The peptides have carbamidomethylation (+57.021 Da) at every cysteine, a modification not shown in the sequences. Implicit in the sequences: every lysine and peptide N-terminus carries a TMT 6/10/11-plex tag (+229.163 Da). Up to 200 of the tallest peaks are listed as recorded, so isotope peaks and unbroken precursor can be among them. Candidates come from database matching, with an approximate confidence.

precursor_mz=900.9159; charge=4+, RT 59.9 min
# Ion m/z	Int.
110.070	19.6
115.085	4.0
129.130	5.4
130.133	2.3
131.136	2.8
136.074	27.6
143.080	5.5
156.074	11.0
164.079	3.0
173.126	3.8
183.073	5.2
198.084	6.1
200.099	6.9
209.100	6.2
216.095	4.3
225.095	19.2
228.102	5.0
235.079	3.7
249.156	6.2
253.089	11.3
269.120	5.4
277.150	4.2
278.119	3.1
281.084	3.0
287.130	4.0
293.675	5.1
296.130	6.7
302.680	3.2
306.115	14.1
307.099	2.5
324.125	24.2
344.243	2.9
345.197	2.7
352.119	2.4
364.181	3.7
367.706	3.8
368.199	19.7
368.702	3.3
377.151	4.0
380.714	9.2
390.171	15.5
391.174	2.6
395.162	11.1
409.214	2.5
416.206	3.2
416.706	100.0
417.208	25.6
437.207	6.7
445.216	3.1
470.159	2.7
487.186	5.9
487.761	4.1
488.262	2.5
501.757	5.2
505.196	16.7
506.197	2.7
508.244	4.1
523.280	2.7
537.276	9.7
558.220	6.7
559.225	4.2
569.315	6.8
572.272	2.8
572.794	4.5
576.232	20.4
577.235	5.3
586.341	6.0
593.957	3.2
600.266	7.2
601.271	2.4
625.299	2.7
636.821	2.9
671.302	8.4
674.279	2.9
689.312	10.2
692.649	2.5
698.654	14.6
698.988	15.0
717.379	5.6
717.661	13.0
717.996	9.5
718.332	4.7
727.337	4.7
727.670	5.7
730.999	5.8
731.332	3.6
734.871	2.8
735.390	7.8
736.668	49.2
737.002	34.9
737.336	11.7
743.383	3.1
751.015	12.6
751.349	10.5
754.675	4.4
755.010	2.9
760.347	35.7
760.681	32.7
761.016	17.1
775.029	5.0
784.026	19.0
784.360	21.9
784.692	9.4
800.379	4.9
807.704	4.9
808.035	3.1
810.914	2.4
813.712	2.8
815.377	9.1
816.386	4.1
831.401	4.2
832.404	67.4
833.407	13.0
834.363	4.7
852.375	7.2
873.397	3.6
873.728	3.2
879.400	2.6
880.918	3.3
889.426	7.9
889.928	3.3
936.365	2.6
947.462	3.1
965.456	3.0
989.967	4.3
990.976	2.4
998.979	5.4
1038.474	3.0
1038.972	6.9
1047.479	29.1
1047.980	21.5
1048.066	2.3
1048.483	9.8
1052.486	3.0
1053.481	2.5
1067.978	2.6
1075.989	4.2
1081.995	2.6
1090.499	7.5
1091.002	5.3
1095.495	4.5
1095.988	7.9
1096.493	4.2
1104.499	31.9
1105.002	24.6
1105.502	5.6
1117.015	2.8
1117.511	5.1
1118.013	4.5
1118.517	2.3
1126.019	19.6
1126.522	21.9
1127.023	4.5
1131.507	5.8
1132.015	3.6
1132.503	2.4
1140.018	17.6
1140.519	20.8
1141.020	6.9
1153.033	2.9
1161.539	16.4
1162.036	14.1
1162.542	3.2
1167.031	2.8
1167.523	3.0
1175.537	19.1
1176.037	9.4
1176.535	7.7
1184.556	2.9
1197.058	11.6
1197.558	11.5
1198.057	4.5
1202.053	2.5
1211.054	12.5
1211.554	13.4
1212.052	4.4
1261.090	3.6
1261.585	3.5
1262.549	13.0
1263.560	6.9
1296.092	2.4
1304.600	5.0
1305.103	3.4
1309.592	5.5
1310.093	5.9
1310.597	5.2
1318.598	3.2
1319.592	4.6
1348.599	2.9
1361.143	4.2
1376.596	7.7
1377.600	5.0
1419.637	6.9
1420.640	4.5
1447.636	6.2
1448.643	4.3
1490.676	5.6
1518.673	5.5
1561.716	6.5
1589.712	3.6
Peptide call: RAEMN[Deamidated]GLAAQGRYEGSGDGGAAAQSLYIAN[Deamidated]HAY [very high, 99%]
Cleavages seen: 23 of 32
Precursor neutral mass: 3599.634 Da
Order not shown by the fragments: R1-E3, G11-R12, Y13-G17, H31-Y33
Peak identities:
416.706  b(5)^2
832.404  b(5)
736.668  b(20)^3
760.347  b(21)^3
737.002  b(20)^3 iso1
760.681  b(21)^3 iso1
1104.499  b(20)^2
1047.479  b(18)^2
136.074  immonium Y
417.208  b(5)^2 iso1
1105.002  b(20)^2 iso1
324.125  AN[Deamidated]H internal
784.360  b(22)^3 iso1
1047.980  b(18)^2 iso1
1140.519  b(21)^2 iso1
576.232  y(5)
110.070  immonium H
225.095  N[Deamidated]H-CO internal
1175.537  b(22)^2
784.026  b(22)^3
1140.018  b(21)^2
761.016  b(21)^3 iso2
505.196  y(4)
390.171  y(3)
698.988  b(18)^3 iso1
698.654  b(18)^3
1211.554  b(23)^2 iso1
833.407  b(5) iso1
717.661  b(19)^3
1211.054  b(23)^2
737.336  b(20)^3 iso2
253.089  N[Deamidated]H internal
395.162  AN[Deamidated]HA internal
689.312  y(6)
1048.483  b(18)^2 iso2
537.276  b(8)^2
717.996  b(19)^3 iso1
1176.037  b(22)^2 iso1
784.692  b(22)^3 iso2
815.377  b(5)-NH3
1095.988  b(20)-NH3^2
889.426  b(6)
1176.535  b(22)^2 iso2
852.375  y(7)
200.099  AQ internal
1141.020  b(21)^2 iso2
1038.972  b(18)-NH3^2
569.315  b(3)-NH3
437.207  IAN[Deamidated]H internal
209.100  HA internal
249.156  LY-CO internal
198.084  QS-H2O internal
586.341  b(3)
1310.093  b(25)-H2O^2 iso1
487.186  y(4)-H2O
1131.507  b(21)-NH3^2
717.379  b(4)
1490.676  y(15)-NH3
1105.502  b(20)^2 iso2
143.080  AA internal
1309.592  b(25)-H2O^2
129.130  tag reporter
269.120  AQS-H2O internal
577.235  y(5) iso1
1310.597  b(25)-H2O^2 iso2
501.757  b(7)^2
293.675  b(3)^2
1304.600  y(12)-H2O
807.704  b(23)^3
718.332  b(19)^3 iso2
1095.495  b(20)-H2O^2
572.794  b(9)^2
1212.052  b(23)^2 iso2
216.095  QS internal
989.967  b(17)^2
1075.989  b(19)^2
277.150  LY internal
1096.493  b(20)-NH3^2 iso1
816.386  b(5)-NH3 iso1
115.085  AA-CO internal
287.130  AQS internal
364.181  SLY internal
1132.015  b(21)-NH3^2 iso1
880.918  b(14)-NH3^2
1318.598  b(25)^2
743.383  b(12)^2
808.035  b(23)^3 iso1
445.216  b(6)^2
1167.523  b(22)-NH3^2 iso1
1038.474  b(18)-H2O^2
1052.486  y(9)
965.456  y(8)
636.821  b(10)^2
734.871  b(12)-NH3^2
131.136  tag reporter
1167.031  b(22)-NH3^2
506.197  y(4) iso1
879.400  b(25)^3
391.174  y(3) iso1
1202.053  b(23)-H2O^2
1053.481  y(9) iso1
130.133  tag reporter

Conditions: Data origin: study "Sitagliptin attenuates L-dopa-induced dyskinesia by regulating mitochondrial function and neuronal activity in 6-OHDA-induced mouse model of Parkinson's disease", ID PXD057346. Organism: Mus musculus. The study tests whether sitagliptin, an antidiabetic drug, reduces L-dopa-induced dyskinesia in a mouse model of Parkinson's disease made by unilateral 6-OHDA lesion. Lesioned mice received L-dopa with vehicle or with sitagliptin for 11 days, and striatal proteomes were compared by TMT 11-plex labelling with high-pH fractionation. The sample: run type: fraction series; material: striatum; mixed conditions: vehicle + L-dopa and sitagliptin + L-dopa; fraction: fraction 05. The peptides result from digestion with trypsin. Spectra from Orbitrap Exploris 240, fragmentation method HCD.